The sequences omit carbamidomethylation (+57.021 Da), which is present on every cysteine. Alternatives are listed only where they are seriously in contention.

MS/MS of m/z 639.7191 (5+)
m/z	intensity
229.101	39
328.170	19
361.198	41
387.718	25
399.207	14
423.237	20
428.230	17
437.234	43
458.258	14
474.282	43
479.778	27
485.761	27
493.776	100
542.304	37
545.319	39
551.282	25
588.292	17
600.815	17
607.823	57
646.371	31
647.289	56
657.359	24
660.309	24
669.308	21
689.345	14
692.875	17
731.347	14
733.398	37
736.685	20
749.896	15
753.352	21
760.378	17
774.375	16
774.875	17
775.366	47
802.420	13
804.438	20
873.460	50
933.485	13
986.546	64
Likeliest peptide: RKGMDTLALPMVANFPAPPTEEASTAIWR with an aluminium ion in place of three protons (+23.958 Da) (unlocalised) [90%]
From protein: Soluble lytic murein transglycosylase SdpA (sdpA, A0A0H3C7P1) | Neutral mass: 3193.559 Da
Identified fragments:
229.101	39	internal PM
328.170	19	internal PMV
361.198	41	y2
387.718	25	unknown
399.207	14	internal PMVA
423.237	20	unknown
428.230	17	b8-H2O 2+
437.234	43	b8 2+
458.258	14	unknown
474.282	43	y3
479.778	27	unknown
485.761	27	unknown
493.776	100	b9 2+
542.304	37	b10 2+
545.319	39	y4
551.282	25	unknown
588.292	17	b5
600.815	17	unknown
607.823	57	b11 2+
646.371	31	y5
647.289	56	unknown
657.359	24	b12 2+
660.309	24	unknown
669.308	21	unknown
689.345	14	b6
692.875	17	b13 2+
731.347	14	unknown
733.398	37	y6
736.685	20	unknown
749.896	15	b14 2+
753.352	21	unknown
760.378	17	unknown
774.375	16	unknown
774.875	17	unknown
775.366	47	y14 2+
802.420	13	b7
804.438	20	y7
873.460	50	b8
933.485	13	y8
986.546	64	b9

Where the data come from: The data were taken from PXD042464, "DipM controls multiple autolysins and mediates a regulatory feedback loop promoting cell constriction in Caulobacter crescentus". Derived from Caulobacter vibrioides. The sample: strain: NA1000 derivative; material: cells; extract: anti-FLAG co-immunoprecipitation after formaldehyde crosslinking. For digestion, trypsin was used. Fragmentation was carried out by HCD, with Q Exactive Plus as the instrument.